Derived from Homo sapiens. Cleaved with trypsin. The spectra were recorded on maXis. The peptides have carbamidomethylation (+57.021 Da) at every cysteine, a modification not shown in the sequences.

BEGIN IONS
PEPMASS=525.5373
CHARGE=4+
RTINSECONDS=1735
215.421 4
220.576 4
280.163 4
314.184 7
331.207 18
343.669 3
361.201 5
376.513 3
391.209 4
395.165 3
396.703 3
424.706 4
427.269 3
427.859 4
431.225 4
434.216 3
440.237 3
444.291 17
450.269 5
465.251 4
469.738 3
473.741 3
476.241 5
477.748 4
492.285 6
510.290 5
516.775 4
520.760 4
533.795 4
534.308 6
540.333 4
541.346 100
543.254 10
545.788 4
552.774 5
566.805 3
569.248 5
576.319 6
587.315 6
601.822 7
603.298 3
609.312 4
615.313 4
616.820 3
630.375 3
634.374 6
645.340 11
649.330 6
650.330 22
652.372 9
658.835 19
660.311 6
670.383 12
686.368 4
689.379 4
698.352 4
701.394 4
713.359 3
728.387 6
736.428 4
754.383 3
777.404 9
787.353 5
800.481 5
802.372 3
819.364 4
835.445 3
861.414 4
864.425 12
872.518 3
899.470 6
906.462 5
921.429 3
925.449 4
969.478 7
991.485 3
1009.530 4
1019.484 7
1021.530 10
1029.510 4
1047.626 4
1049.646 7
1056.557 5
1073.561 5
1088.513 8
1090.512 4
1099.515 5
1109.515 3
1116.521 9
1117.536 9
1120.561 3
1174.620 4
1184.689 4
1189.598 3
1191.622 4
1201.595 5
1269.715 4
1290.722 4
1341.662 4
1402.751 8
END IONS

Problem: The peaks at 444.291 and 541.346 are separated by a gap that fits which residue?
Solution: Observed 97.055, residue mass 97.053, matched to proline (P).

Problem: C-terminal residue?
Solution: Arginine [R].

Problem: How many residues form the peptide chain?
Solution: Number of residues: 19.

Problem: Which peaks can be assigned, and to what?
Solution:
314.184 y3-NH3
331.207 y3
427.269 y4-NH3
444.291 y4
541.346 y5
609.312 b17 3+
615.313 b11 2+
650.330 b12-NH3 2+
652.372 y6-H2O
658.835 b12 2+
670.383 y6
686.368 y13 2+
728.387 b6
1019.484 b9
1099.515 b10-NH3
1116.521 b10

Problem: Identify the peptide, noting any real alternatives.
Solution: VTFHN[+0.9840]KGAYPLSIEPIGVR
Estimated confidence: very likely, 85%
Next best: nothing close